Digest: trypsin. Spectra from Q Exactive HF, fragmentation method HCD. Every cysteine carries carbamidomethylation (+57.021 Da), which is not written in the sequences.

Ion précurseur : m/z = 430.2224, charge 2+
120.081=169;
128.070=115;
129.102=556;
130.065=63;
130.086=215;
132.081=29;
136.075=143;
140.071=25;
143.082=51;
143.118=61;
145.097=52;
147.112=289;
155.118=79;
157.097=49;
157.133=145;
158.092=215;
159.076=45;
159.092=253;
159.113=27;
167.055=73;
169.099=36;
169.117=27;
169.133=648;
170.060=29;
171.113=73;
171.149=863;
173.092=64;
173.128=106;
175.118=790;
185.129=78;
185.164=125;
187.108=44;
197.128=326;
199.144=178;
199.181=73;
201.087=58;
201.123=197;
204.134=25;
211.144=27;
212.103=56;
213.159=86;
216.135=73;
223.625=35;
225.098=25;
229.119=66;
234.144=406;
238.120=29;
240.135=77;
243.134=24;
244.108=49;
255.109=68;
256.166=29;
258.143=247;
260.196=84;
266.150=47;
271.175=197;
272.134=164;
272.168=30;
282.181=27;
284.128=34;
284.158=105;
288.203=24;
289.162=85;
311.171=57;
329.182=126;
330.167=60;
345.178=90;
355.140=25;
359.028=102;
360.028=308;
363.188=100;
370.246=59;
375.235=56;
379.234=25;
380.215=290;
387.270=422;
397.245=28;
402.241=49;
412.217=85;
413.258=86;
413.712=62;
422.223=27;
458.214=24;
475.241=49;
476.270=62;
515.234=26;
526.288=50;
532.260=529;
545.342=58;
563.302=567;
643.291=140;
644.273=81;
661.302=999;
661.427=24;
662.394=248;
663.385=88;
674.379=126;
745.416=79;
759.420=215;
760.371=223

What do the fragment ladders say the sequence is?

Precursor: m/z 430.2224; charge: 2+; neutral mass: 858.430 Da.

y series, reading in from the C-terminus, initial value water plus a proton (19.018):
y1 175.118: +156.100 = R
y2 289.162: +114.044 = N
y3 475.241: +186.079 = W
y4 532.260: +57.019 = G
y5 661.302: +129.042 = E
y6 760.371: +99.069 = V
From the final y ion to the whole peptide (MH+): 99.07 = V

The assignment is VVEGWNR, and calculation gives its mass as 858.435 Da.

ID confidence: 99%
Peak identities: 158.092 -> y1-NH3, 159.092 -> W immonium, 171.149 -> a2, 175.118 -> y1, 199.144 -> b2, 272.134 -> y2-NH3, 289.162 -> y2, 458.214 -> y3-NH3, 475.241 -> y3, 515.234 -> y4-NH3, 532.260 -> y4, 643.291 -> y5-H2O, 644.273 -> y5-NH3, 661.302 -> y5, 760.371 -> y6
Likely also present: LAEAVTVR (2+, m/z 429.75): 185.129 -> b2, 375.235 -> y3, 545.342 -> y5, 674.379 -> y6, 745.416 -> y7